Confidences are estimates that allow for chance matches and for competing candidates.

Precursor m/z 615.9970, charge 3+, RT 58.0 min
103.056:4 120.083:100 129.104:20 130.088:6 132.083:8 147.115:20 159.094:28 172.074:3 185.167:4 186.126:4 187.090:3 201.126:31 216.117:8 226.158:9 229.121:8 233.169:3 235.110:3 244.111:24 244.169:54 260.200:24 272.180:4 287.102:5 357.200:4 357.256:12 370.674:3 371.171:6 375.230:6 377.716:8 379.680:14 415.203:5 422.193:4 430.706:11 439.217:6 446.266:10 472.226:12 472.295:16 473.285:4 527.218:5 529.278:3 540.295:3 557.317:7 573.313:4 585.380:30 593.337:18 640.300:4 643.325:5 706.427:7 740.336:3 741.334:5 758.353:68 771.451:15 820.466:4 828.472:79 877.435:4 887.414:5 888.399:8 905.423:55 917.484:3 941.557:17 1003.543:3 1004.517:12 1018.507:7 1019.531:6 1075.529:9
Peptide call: KGTGQGNDFLGWIDLPK
Assignment confidence: very high, 99%
Elemental formula: C84H128N22O25 | Theoretical neutral mass: 1844.9421 Da | Precursor mass error: +14.6 ppm | Intensity explained: 75% | Cleavages seen: 10 of 16 | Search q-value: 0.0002 | From protein: Glucose-6-phosphate isomerase (pgi, A0AAW9K0W1) | Position in protein: 36-52 | Taxon: Carnobacterium maltaromaticum | Measured neutral mass: 1844.969 Da | Residues the ladder does not order: K1-G2, T3-G6, W12-D14
Annotated peaks: 120.083 imm(F); 828.472 y7; 758.353 b8; 905.423 b9; 244.169 y2; 201.126 int ID-28; 159.094 imm(W); 244.111 int GW; 129.104 y1-18; 147.115 y1; 941.557 y8; 771.451 y6; 379.680 b8(2+); 357.256 y3; 472.226 int GWID; 1075.529 b11; 226.158 y2-18; 229.121 int ID; 377.716 y6-17(2+); 888.399 b9-17; 216.117 int GW-28; 1018.507 b10; 130.088 y1-17; 371.171 b8-17(2+); 415.203 int WID; 643.325 b7; 887.414 b9-18; 287.102 int GND; 186.126 b2; 357.200 int LGW; 529.278 b6; 370.674 b8-18(2+); 740.336 b8-18; 172.074 int GN

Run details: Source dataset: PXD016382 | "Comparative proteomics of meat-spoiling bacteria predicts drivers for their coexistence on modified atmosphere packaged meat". Sample details: material: bacterial cells; medium: meat simulation medium; time: exponential growth phase. The peptides come from proteins digested with trypsin. The fragmentation method was HCD, and the measurements were made on Q Exactive HF-X.